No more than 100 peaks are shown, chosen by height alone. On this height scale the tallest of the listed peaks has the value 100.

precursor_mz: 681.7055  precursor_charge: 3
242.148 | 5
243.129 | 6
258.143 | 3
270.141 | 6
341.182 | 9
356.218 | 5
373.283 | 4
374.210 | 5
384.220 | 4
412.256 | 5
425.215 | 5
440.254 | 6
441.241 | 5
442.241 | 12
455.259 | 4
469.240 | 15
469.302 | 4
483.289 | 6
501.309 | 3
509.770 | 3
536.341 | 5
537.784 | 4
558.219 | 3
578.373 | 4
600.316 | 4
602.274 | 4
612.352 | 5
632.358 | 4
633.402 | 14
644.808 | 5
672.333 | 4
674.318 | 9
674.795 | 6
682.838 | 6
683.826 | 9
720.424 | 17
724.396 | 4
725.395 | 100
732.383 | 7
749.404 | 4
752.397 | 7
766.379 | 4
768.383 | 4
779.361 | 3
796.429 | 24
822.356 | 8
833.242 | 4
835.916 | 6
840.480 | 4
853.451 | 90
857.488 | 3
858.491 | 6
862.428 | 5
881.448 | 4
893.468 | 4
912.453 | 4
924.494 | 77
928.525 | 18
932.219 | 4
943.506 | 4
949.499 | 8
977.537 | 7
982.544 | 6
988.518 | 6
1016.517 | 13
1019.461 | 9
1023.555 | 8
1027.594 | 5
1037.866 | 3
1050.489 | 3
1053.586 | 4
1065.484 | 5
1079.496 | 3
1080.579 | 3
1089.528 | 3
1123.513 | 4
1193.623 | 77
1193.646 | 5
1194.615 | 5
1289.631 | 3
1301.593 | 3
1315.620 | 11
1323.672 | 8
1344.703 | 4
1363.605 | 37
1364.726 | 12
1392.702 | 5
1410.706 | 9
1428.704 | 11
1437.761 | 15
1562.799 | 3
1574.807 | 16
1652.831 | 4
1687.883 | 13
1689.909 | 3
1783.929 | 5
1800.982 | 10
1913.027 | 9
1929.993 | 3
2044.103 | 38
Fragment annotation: y8 = 928.525, y6 = 720.424, y14 = 1574.807, y13 = 1437.761, y5 = 633.402, y15 = 1687.883, b9 = 1016.517, y16 = 1800.982, b13 = 1410.706, y17-NH3 = 1913.027, b12 = 1323.672, b2 = 243.129, b15++ = 835.916, a9 = 988.518, b16 = 1783.929, b13-H2O = 1392.702, y4 = 536.341, b3 = 356.218, y9 = 1027.594, b15-H2O = 1652.831, y3 = 373.283, b4 = 469.302, y17 = 1929.993, y7 = 857.488
Sequence: IEILHGSEHVAHSPYILK
P(correct): 0.99
Mass error: -0.1 ppm; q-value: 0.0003; Observed mass: 2042.095 Da; Residues the ladder does not order: G6-H9, L17-K18

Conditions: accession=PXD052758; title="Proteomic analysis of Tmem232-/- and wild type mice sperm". Sample from Mus musculus. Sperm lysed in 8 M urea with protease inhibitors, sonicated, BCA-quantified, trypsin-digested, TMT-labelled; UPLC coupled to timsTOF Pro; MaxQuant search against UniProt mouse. Conditions of this sample: material: sperm from caudal epididymis; time: 8 weeks old; multiplexed genotypes: Tmem232 knockout and wild type. Protease for the digest: trypsin. Note that the instrument was timsTOF Pro. Charge deconvolution was applied to those fragments whose charge was readable.